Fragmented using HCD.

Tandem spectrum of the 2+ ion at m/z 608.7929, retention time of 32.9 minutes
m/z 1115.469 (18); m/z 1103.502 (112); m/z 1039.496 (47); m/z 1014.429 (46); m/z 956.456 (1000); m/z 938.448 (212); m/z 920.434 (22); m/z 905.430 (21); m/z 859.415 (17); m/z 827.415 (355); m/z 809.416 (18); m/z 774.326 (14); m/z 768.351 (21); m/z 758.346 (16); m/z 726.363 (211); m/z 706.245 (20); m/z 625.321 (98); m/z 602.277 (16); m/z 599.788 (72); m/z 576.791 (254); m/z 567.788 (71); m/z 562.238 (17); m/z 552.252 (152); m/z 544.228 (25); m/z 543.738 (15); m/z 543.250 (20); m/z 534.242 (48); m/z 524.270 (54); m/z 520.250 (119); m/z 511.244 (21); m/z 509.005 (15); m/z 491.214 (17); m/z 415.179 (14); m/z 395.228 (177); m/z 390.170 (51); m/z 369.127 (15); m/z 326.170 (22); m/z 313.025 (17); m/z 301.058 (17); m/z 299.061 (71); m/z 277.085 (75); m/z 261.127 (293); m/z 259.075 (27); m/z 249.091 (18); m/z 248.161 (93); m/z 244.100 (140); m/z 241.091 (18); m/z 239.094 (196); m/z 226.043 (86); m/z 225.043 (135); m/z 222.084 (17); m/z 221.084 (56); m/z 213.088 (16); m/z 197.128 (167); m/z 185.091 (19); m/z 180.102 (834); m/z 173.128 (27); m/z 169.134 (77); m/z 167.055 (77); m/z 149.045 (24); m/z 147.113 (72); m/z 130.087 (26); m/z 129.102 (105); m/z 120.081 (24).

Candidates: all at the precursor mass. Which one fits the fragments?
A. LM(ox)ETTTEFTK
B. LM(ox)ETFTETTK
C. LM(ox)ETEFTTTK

The answer is A, LM(ox)ETTTEFTK.

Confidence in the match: high, 99%
Annotation:
147.113 → y1
248.161 → y2
395.228 → y3
524.270 → y4
625.321 → y5
726.363 → y6
827.415 → y7
956.456 → y8
1103.502 → y9
552.252 → y9++
261.127 → b2
390.170 → b3
491.214 → b4
129.102 → y1-H2O
130.087 → y1-NH3
809.416 → y7-H2O
938.448 → y8-H2O
1039.496 → y9-CH4SO
520.250 → y9-CH4SO++
543.250 → y9-H2O++
543.738 → y9-NH3++
197.128 → b2-CH4SO
326.170 → b3-CH4SO
905.430 → b8-CH4SO
576.791 → parent-CH4SO++
599.788 → parent-H2O++
249.091 → internal M(ox)E-CO
259.075 → internal M(ox)E-H2O
277.085 → internal M(ox)E
120.081 → imm(F)